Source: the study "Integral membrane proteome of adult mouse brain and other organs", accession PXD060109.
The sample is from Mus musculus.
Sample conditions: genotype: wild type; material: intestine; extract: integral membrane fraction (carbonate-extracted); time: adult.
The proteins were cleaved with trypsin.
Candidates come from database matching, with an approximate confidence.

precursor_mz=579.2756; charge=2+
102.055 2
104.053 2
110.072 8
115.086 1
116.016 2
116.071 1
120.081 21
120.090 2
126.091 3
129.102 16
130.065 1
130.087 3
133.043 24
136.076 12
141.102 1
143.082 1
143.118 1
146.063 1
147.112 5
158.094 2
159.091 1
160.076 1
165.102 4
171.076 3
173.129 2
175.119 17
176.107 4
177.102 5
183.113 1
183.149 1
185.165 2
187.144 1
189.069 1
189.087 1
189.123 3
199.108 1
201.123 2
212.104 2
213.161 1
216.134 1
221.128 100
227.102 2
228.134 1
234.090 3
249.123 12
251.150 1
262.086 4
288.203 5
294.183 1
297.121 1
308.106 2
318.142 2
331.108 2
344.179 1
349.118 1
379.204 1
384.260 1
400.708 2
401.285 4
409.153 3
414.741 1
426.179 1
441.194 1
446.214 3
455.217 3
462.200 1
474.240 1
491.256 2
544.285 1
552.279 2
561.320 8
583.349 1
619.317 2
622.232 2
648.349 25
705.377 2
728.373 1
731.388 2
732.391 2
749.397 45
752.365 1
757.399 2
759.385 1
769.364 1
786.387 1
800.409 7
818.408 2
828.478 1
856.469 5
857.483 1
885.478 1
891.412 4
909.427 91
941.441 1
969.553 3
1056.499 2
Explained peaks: 120.081: imm F, 133.043: imm C(cam), 158.094: y1-NH3, 171.076: internal-TS-H2O, 175.119: y1, 189.087: internal-TS, 221.128: a2, 234.090: internal-C[Carbamidomethyl]T-CO, 249.123: b2, 262.086: internal-C[Carbamidomethyl]T, 288.203: y2, 308.106: internal-FC[Carbamidomethyl], 331.108: internal-C[Carbamidomethyl]TS-H2O, 349.118: internal-C[Carbamidomethyl]TS, 384.260: y3-NH3, 401.285: y3, 409.153: b3, 446.214: y7-H2O++, 455.217: y7++, 462.200: internal-TSC[Carbamidomethyl]L, 474.240: internal-SC[Carbamidomethyl]LI, 561.320: y4, 648.349: y5, 731.388: y6-H2O, 749.397: y6, 891.412: y7-H2O, 909.427: y7, 1056.499: y8
Proposed peptide: TFC[Carbamidomethyl]TSC[Carbamidomethyl]LIR, probability 99%
Modified residues: carbamidomethylation on C3 and carbamidomethylation on C6 | Chemical formula: C48H80N14O15S2 | Precursor error: -0.2 ppm | Matched intensity: 71% | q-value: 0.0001 | Source protein: Palmitoyltransferase ZDHHC13 (Zdhhc13, Q9CWU2) | Protein positions: 426-434